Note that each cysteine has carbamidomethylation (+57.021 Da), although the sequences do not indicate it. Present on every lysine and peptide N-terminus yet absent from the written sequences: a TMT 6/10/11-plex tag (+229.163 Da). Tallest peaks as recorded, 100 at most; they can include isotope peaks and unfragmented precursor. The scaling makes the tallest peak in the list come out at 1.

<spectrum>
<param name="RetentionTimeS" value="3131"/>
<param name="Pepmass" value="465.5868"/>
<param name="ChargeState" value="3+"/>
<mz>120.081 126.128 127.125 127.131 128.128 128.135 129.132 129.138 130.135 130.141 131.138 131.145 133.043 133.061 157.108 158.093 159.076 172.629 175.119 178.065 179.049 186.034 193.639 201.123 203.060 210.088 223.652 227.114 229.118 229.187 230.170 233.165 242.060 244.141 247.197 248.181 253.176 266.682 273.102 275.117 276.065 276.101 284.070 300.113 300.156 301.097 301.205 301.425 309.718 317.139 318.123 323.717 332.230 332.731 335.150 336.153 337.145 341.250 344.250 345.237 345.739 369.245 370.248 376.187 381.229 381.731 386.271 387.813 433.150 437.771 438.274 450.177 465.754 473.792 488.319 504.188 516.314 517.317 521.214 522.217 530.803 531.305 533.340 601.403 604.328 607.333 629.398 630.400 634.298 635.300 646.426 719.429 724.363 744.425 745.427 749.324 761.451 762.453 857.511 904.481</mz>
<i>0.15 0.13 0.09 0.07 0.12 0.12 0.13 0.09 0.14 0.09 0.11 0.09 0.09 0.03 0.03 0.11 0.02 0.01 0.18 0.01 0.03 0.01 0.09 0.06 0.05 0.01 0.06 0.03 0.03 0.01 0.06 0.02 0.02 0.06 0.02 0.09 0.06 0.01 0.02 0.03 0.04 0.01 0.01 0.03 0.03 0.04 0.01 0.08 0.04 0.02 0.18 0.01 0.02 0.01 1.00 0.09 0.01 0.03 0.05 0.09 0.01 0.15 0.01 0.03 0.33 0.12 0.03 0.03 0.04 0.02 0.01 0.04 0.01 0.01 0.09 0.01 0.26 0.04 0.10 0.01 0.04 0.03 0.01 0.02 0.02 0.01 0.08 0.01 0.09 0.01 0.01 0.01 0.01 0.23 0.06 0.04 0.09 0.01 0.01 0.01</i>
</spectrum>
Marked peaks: y1 +R (175.119), y2 +C (335.150), y3 +D (450.177), y4 +A (521.214), y5 +I (634.298), y6 +D (749.324), b1 +R (386.271), b1^2 (193.639), b2 +F (533.340), b3 +L (646.426), b3^2 (323.717), b4 +D (761.451), b4^2 (381.229), b5^2 +I (437.771), b7^2 +AD (530.803), y1-18 (157.108), y1-17 (158.093), y2-18 (317.139), y2-17 (318.123), y3-17 (433.150), y4-17 (504.188), b2-17 (516.314), b3-17 (629.398), b4-17 (744.425), b5-17 (857.511), int. LD-28 (201.123), int. LD (229.118), int. DC (276.065), int. DIA (300.156), int. FLD (376.187), imm. F (120.081), imm. C(cam) (133.043), intact tag (230.170), reporter ion (126.128), reporter ion (127.125), reporter ion (127.131), reporter ion (128.128), reporter ion (128.135), reporter ion (129.132), reporter ion (129.138), reporter ion (130.135), reporter ion (130.141), reporter ion (131.138), reporter ion (131.145), y2+i (336.153), b4^2+i (381.731), b5^2+i (438.274), b2-17+i (517.317), y4+i (522.217), b7^2+i (531.305), b3-17+i (630.400), y5+i (635.300), b4-17+i (745.427), b4+i (762.453)
Peptide call: RFLDIADCR
ID confidence: 99%
PTMs: only the fixed ones | Formula: C57[13C]4H100N17[15N]O17S | Theoretical neutral mass: 1393.7339 Da | Precursor mass error: +3.3 ppm | Protein: Adenomatous polyposis coli protein 2 (Apc2, Q9Z1K7) | Protein positions: 1226-1234 | Measured neutral mass: 1393.739 Da | Residues whose order the peaks leave open: none

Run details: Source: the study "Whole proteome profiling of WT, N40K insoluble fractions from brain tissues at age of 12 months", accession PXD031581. organism=Mus musculus. Conditions of this sample: run type: fraction series; material: hippocampus; time: 12 months of age; extract: RIPA-insoluble fraction (8 M urea, 2% SDS); tmt mix: wild type and N40K transgenic; fraction: 15. Protease used: trypsin. Data were collected with HCD fragmentation on Q Exactive HF.